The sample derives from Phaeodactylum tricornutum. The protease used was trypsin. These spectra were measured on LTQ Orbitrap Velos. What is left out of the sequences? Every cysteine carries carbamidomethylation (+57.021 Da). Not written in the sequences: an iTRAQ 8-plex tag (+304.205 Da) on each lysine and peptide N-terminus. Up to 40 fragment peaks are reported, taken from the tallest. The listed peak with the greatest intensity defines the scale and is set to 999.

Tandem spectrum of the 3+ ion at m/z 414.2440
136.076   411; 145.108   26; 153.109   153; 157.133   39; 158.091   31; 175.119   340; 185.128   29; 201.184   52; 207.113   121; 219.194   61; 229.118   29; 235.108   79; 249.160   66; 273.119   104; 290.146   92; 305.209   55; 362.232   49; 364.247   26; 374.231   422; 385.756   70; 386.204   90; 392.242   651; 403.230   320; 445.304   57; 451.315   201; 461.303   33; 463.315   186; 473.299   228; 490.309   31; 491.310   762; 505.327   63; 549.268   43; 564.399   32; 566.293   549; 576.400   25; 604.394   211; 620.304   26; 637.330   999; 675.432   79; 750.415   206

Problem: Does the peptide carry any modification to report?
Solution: Negative.

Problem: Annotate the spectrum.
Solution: 175.119 -> y1, 290.146 -> y2, 403.230 -> y3, 566.293 -> y4, 637.330 -> y5, 750.415 -> y6, 392.242 -> b1, 491.310 -> b2, 604.394 -> b3, 675.432 -> b4, 158.091 -> y1-NH3, 273.119 -> y2-NH3, 386.204 -> y3-NH3, 549.268 -> y4-NH3, 620.304 -> y5-NH3, 473.299 -> b2-H2O, 364.247 -> a1, 463.315 -> a2, 576.400 -> a3, 157.133 -> internal IA-CO, 185.128 -> internal IA, 207.113 -> internal AY-CO, 229.118 -> internal LD, 235.108 -> internal AY, 136.076 -> Y immonium

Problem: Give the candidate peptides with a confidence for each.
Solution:
1. SVIAYLDR (99%)

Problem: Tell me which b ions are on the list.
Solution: b1, b2, b3 and b4.

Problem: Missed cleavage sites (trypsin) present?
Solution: Count: 0.

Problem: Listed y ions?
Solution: y1, y2, y3, y4, y5 and y6.